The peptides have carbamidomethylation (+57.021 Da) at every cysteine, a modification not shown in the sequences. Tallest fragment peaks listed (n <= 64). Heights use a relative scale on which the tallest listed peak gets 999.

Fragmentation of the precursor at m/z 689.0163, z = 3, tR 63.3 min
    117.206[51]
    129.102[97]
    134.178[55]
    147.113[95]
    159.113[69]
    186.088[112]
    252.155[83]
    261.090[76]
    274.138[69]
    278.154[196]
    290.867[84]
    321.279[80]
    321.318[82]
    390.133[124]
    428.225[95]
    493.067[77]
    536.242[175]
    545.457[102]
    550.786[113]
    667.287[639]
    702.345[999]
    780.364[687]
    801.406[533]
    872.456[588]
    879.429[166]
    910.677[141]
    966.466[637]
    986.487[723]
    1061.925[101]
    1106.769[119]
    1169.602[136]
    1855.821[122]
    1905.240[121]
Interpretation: SRLDTEVANLSVIMEEMK, probability 99%
Modified residues: none
Chemical formula: C86H149N23O31S2
Calculated monoisotopic mass: 2064.0231 Da
Intensity explained: 79%
Residues the ladder does not order: S1-E6
Assigned peaks: 147.11 [y(1)] | 278.15 [y(2)] | 536.24 [y(4)] | 667.29 [y(5)] | 780.36 [y(6)] | 879.43 [y(7)] | 966.47 [y(8)] | 702.35 [b(6)] | 801.41 [b(7)] | 872.46 [b(8)] | 986.49 [b(9)] | 129.10 [y(1)-H2O] | 1169.60 [b(11)-NH3] | 186.09 [internal AN] | 261.09 [internal ME] | 390.13 [internal MEE]

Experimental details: Organism of origin: Homo sapiens. Digested with trypsin. Note that fragmentation was by HCD.